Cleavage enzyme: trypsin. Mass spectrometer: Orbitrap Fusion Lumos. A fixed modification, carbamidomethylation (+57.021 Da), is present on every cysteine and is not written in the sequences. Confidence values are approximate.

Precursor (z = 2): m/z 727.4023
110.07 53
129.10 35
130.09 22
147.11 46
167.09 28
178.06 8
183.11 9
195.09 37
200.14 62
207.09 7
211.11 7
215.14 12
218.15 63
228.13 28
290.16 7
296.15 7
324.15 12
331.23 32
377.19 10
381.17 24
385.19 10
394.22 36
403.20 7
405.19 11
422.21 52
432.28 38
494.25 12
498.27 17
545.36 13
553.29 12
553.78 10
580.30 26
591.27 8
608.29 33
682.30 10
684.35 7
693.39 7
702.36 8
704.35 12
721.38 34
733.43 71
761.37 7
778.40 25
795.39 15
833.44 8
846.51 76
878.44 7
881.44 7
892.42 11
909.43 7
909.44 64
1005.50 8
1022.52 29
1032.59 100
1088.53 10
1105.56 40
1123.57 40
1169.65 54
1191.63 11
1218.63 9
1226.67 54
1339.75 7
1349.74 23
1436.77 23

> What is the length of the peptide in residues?
The peptide is 13 residues long.

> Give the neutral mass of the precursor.
First m/z − 1.00728, then × 2: 1452.790 Da.

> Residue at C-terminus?
That is lysine (K).

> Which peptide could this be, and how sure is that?
NLGHWLGMITLAK - secure

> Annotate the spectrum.
* 110.07 = imm. H
* 129.10 = y1-H2O
* 130.09 = y1-NH3
* 147.11 = y1
* 167.09 = int. GH-CO
* 195.09 = int. GH
* 200.14 = a2
* 211.11 = b2-NH3
* 215.14 = int. IT
* 218.15 = y2
* 228.13 = b2
* 296.15 = int. HW-CO
* 324.15 = int. HW
* 331.23 = y3
* 381.17 = int. GHW
* 394.22 = a4
* 403.20 = int. GMIT
* 405.19 = b4-NH3
* 422.21 = b4
* 432.28 = y4
* 494.25 = int. LGHW
* 545.36 = y5
* 553.29 = b10-H2O++
* 553.78 = b10-NH3++
* 580.30 = a5
* 591.27 = b5-NH3
* 608.29 = b5
* 693.39 = a6
* 704.35 = b6-NH3
* 721.38 = b6
* 733.43 = y7
* 761.37 = b7-NH3
* 778.40 = b7
* 846.51 = y8
* 881.44 = a8
* 892.42 = b8-NH3
* 909.44 = b8
* 1005.50 = b9-NH3
* 1022.52 = b9
* 1032.59 = y9
* 1105.56 = b10-H2O
* 1123.57 = b10
* 1169.65 = y10
* 1226.67 = y11
* 1339.75 = y12

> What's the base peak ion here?
The peak at m/z 1032.59 is the ion y9, which here means the last 9 residues (WLGMITLAK), charge 1+.

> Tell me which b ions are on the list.
b2, b4, b5, b6, b7, b8, b9 and b10.

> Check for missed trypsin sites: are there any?
No.